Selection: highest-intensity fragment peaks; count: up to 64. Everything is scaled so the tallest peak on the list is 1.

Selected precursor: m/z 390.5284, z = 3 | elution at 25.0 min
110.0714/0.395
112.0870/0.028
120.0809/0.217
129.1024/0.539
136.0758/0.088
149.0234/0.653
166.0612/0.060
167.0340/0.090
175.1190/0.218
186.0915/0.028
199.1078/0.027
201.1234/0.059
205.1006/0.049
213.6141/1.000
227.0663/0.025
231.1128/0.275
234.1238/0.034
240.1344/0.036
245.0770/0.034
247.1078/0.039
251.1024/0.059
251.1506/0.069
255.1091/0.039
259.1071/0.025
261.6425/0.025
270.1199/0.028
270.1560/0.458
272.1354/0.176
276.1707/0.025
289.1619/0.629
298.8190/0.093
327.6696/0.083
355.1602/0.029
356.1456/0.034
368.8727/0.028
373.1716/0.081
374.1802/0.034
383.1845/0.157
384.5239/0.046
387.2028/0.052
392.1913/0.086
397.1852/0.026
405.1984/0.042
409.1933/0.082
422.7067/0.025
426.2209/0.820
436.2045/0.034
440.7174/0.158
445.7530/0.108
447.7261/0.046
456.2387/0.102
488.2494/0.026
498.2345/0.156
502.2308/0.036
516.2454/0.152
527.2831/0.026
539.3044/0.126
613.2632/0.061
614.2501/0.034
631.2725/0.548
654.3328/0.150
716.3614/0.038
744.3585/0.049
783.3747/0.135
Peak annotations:
- y1 +R, 175.1190
- y3 +PD, 387.2028
- y4 +E, 516.2454
- y7^2+ +LQH, 447.7261
- y7^3+, 298.8190
- b5, 654.3328
- b5^2+, 327.6696
- b6 +E, 783.3747
- b6^2+, 392.1913
- b7^2+ +P, 440.7174
- b8^2+ +D, 498.2345
- y2-H2O, 272.1354
- b2-NH3, 259.1071
- b6-H2O^2+, 383.1845
- prec-H2O^3+, 384.5239
- imm H, 110.0714
- imm R-NH3, 112.0870
Likeliest peptide: KM(+15.99)LQHEPDR
Probability correct: 0.80
Also possible: none in contention
Observed mass: 1168.563 Da

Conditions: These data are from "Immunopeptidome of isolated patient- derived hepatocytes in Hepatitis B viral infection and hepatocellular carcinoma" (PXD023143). Sample source (organism): Homo sapiens. HLA-I immunoprecipitation from isolated hepatocytes; peptides eluted with 0.15% TFA, 10 kDa filtered, C18/HLB desalted; nanoLC (50 cm C18, 2 h gradient) on Orbitrap Fusion Lumos, positive mode, DDA with HCD fragmentation. Conditions of this sample: extract: HLA-I bound peptides (immunoprecipitation). These peptides were analyzed without prior protease digestion. MS instrument: Orbitrap Fusion Lumos | fragmentation: HCD.